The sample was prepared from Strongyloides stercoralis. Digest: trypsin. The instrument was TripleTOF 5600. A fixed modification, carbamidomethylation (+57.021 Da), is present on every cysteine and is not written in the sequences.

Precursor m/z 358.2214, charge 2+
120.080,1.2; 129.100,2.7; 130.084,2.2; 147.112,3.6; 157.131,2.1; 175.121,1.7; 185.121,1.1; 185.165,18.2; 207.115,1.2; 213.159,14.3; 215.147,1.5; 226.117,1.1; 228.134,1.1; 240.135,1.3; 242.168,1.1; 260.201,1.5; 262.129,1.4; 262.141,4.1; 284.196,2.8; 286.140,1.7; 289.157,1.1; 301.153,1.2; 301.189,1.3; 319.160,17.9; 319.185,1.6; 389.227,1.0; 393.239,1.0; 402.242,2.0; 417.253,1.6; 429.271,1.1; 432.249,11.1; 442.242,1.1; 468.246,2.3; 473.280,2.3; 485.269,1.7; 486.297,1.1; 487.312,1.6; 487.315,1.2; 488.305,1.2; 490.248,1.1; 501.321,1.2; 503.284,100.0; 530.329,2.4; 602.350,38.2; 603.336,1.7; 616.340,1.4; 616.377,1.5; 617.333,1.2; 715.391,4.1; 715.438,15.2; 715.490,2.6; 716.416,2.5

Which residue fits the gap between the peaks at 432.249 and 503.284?
The peaks are 71.035 apart, matching alanine (A) with residue mass 71.037.

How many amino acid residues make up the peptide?
A total of 7 residues.

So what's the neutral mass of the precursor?
With 1.00728 as the proton mass, (m/z − 1.00728) × 2 = 714.428 Da.

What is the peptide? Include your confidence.
1. IVAIGDK (0.99)

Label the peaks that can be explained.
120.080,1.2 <?>; 129.100,2.7 <y1-H2O>; 130.084,2.2 <y1-NH3>; 147.112,3.6 <y1>; 157.131,2.1 <?>; 175.121,1.7 <?>; 185.121,1.1 <?>; 185.165,18.2 <a2>; 207.115,1.2 <?>; 213.159,14.3 <b2>; 215.147,1.5 <?>; 226.117,1.1 <?>; 228.134,1.1 <?>; 240.135,1.3 <?>; 242.168,1.1 <?>; 260.201,1.5 <?>; 262.129,1.4 <?>; 262.141,4.1 <y2>; 284.196,2.8 <b3>; 286.140,1.7 <internal-IGD>; 289.157,1.1 <?>; 301.153,1.2 <y3-H2O>; 301.189,1.3 <?>; 319.160,17.9 <y3>; 319.185,1.6 <?>; 389.227,1.0 <?>; 393.239,1.0 <?>; 402.242,2.0 <?>; 417.253,1.6 <?>; 429.271,1.1 <?>; 432.249,11.1 <y4>; 442.242,1.1 <?>; 468.246,2.3 <?>; 473.280,2.3 <?>; 485.269,1.7 <y5-H2O>; 486.297,1.1 <?>; 487.312,1.6 <?>; 487.315,1.2 <?>; 488.305,1.2 <?>; 490.248,1.1 <?>; 501.321,1.2 <?>; 503.284,100.0 <y5>; 530.329,2.4 <?>; 602.350,38.2 <y6>; 603.336,1.7 <?>; 616.340,1.4 <?>; 616.377,1.5 <?>; 617.333,1.2 <?>; 715.391,4.1 <?>; 715.438,15.2 <parent>; 715.490,2.6 <?>; 716.416,2.5 <?>

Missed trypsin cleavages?
No missed sites.

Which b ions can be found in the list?
b2 and b3.